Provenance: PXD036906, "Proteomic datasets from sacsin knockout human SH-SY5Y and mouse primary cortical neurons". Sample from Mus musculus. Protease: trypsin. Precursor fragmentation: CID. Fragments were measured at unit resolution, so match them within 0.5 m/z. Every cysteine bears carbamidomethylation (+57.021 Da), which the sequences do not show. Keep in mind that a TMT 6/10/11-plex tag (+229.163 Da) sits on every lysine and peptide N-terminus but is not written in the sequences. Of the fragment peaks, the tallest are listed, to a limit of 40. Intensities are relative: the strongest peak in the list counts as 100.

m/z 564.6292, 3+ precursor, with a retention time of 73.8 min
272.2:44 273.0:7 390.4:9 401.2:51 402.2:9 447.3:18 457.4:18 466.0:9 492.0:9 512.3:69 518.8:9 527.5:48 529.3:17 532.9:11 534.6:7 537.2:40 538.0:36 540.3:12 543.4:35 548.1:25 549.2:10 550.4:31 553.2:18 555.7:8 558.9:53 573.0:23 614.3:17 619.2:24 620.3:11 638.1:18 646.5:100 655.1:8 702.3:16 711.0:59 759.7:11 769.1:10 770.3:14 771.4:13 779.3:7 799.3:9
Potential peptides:
1. ITVAGQNCAFEPR | 99%
Elemental formula: C70[13C]4H119N20[15N]O22S
Monoisotopic mass: 1690.8664 Da
Error: -0.4 ppm
From protein: Plexin-B2 (Plxnb2, B2RXS4)
Annotation:
646.5 b10^2
711.0 b11^2
558.9 p-H2O^3
401.2 y3
272.2 y2
537.2 b8^2
543.4 b3
548.1 y4
619.2 y5
573.0 b9^2
457.4 b7^2
447.3 y7^2
614.3 b4
759.7 b12^2
620.3 y5 13C
549.2 y4 13C
390.4 y6^2
402.2 y3 13C
799.3 b6
779.3 y6